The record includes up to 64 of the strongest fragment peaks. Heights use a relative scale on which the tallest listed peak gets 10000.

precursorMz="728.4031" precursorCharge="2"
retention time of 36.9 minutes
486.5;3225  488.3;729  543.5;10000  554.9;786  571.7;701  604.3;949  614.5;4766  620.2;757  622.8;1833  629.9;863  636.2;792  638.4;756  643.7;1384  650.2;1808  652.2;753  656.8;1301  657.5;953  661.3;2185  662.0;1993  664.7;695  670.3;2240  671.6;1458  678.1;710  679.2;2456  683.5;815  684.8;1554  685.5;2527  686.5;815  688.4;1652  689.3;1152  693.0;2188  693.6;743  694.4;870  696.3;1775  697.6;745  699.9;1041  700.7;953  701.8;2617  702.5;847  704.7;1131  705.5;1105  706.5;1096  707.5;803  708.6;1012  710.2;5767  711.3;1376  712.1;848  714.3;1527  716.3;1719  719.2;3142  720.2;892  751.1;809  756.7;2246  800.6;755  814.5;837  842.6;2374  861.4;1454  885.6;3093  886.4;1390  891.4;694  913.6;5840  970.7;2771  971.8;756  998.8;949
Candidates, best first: {"IVC[+71.0371]AIEAAAGPITR": "70%", "something else": "30%"}
Measured neutral mass: 1454.792 Da
Fragment ions: {"486.5": "y4", "543.5": "y5", "614.5": "y6", "685.5": "y7", "686.5": "y7 isotope", "719.2": "prec-H2O++", "756.7": "y8", "842.6": "b8", "885.6": "y9", "913.6": "b9", "970.7": "b10", "971.8": "b10 isotope", "998.8": "y10"}

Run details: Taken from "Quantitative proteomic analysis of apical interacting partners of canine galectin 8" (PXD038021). Species: Canis lupus familiaris. Conditions of this sample: treatment: GST-galectin 8 pull-down; extract: apical biotinylation and two-step affinity purification. Protease for the digest: trypsin. Instrument and fragmentation method: LTQ Orbitrap Elite, CID. Fragments were measured at unit resolution, so match them within 0.5 m/z.